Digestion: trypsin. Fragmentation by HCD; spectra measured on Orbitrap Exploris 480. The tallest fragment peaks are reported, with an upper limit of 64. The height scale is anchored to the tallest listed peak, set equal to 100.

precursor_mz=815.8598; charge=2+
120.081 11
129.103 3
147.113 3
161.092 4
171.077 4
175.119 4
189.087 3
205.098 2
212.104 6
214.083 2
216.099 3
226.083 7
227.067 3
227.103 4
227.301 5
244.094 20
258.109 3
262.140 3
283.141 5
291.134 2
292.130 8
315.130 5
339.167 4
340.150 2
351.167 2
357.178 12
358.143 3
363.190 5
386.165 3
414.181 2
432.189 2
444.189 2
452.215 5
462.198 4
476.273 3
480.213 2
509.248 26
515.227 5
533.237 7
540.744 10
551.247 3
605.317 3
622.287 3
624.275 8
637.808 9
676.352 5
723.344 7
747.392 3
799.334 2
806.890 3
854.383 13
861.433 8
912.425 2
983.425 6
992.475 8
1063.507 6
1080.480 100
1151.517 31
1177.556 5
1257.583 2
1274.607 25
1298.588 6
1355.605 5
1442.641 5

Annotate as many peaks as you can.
[(120.08, "imm. F"), (161.09, "a2"), (171.08, "b2-H2O"), (175.12, "y1"), (189.09, "b2"), (205.10, "GF internal"), (227.10, "PE internal"), (258.11, "b3-H2O"), (292.13, "SGF internal"), (315.13, "b4-H2O"), (358.14, "PEM internal"), (452.22, "a5"), (462.20, "b5-H2O"), (480.21, "b5"), (509.25, "y4"), (533.24, "b6-H2O"), (540.74, "y9(2+)"), (551.25, "b6"), (624.28, "y5"), (723.34, "y6"), (854.38, "y7"), (983.43, "y8"), (1080.48, "y9"), (1151.52, "y10"), (1298.59, "y11"), (1355.61, "y12"), (1442.64, "y13")]

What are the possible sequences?
TSSGFAPEMVDGYNR - very high